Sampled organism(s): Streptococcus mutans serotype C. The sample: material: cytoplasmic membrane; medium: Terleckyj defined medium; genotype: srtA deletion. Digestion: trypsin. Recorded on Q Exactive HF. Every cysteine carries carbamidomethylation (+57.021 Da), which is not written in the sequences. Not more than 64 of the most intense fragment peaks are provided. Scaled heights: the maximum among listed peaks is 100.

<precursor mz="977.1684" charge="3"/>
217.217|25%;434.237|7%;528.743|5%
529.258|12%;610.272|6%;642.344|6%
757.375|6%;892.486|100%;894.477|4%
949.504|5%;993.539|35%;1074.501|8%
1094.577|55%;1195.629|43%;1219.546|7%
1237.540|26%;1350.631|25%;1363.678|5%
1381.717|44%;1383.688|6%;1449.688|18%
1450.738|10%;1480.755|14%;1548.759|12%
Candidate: DGKDILDTDTYIVVWTTTPFTITASR (confidence 99%)
Modified residues: none
Mass error: +2.6 ppm
Backbone bonds with an ion: 13 of 25
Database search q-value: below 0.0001
Marked peaks: y8 (892.486); y10 (1094.577); y12 (1381.717); y11 (1195.629); y9 (993.539); b11 (1237.540); b12 (1350.631); b13 (1449.688); y13 (1480.755); b14 (1548.759); b5 (529.258); b10 (1074.501); b11-H2O (1219.546); y4 (434.237); b6 (642.344); b11-H2O++ (610.272); b7 (757.375); y12-H2O (1363.678); b10-H2O++ (528.743)